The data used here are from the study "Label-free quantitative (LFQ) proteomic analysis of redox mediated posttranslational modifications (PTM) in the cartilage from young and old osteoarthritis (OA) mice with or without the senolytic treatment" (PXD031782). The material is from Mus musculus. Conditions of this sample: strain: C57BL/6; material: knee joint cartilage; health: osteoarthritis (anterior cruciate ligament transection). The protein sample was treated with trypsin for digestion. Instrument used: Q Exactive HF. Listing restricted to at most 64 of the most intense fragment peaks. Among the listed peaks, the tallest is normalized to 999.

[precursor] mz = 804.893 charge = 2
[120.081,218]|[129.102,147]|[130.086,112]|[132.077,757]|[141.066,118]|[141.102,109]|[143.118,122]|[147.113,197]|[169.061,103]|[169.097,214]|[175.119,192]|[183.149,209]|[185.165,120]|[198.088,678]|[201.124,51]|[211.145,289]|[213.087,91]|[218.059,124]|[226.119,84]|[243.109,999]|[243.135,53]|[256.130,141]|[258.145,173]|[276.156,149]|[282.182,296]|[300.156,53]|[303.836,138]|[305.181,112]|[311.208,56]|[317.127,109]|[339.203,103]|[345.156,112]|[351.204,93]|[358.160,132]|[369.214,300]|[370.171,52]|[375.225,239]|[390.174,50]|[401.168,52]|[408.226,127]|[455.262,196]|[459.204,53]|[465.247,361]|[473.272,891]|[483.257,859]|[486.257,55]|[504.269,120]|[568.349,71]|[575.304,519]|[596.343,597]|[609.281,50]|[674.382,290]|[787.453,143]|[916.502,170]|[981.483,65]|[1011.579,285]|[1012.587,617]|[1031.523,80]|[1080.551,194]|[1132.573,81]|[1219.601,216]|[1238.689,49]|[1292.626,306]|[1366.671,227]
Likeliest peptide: [+57.0215]-GQFSTDELVAEVEK - more likely than not, 70%; else none of these - less likely, 30%
Neutral mass: 1607.771 Da
Labelled peaks: 147.113 [y1], 276.156 [y2], 375.225 [y3], 504.269 [y4], 575.304 [y5], 674.382 [y6], 787.453 [y7], 916.502 [y8], 1031.523 [y9], 1132.573 [y10], 1219.601 [y11], 1366.671 [y12], 243.109 [b2], 390.174 [b3], 129.102 [y1-18], 130.086 [y1-17], 258.145 [y2-18], 486.257 [y4-18], 459.204 [b4-18], 300.156 [int VAE], 358.160 [int DEL], 120.081 [imm. F]